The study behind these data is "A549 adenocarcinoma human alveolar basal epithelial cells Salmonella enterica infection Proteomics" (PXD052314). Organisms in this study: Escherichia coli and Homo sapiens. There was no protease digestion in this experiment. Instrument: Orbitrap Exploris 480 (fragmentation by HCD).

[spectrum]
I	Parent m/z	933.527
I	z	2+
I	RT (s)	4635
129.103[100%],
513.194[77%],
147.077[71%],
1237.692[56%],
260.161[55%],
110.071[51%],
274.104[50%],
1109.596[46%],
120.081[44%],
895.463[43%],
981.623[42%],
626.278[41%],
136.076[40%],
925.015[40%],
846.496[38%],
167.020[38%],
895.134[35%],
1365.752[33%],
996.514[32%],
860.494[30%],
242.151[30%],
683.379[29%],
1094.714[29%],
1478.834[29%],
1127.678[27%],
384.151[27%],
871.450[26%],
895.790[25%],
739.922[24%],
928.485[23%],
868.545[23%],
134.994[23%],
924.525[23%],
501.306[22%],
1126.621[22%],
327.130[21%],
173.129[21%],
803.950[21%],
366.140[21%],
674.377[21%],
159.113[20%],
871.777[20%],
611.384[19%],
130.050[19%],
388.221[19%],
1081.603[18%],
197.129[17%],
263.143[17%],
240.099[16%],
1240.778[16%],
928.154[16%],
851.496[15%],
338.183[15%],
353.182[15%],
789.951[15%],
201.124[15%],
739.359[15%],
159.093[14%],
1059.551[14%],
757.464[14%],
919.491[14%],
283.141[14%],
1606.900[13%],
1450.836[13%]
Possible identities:
1. (-17.03)-QQSGELLTRLKQIGALQ	99%
Modifications: cyclisation to pyroglutamate on the N-terminus
Calculated monoisotopic mass: 1865.0371 Da
Explained intensity: 52%
Protein match: Glutaredoxin-1 (GLRX, P35754)
Protein's organism: Homo sapiens
Peaks accounted for: {"147.08": "y1", "260.16": "y2", "388.22": "y4", "501.31": "y5", "757.46": "y7", "1240.78": "y11", "240.10": "b2", "327.13": "b3", "384.15": "b4", "513.19": "b5", "626.28": "b6", "739.36": "b7", "996.51": "b9", "1109.60": "b10", "1237.69": "b11", "1365.75": "b12", "683.38": "b12++", "1478.83": "b13", "739.92": "b13++", "1606.90": "b15", "803.95": "b15++", "860.49": "b16++", "130.05": "y1-NH3", "242.15": "y2-H2O", "366.14": "b4-H2O", "674.38": "b12-H2O++", "851.50": "b16-H2O++", "1081.60": "a10", "1450.84": "a13", "924.53": "p-H2O++", "925.02": "p-NH3++", "274.10": "int. SGE"}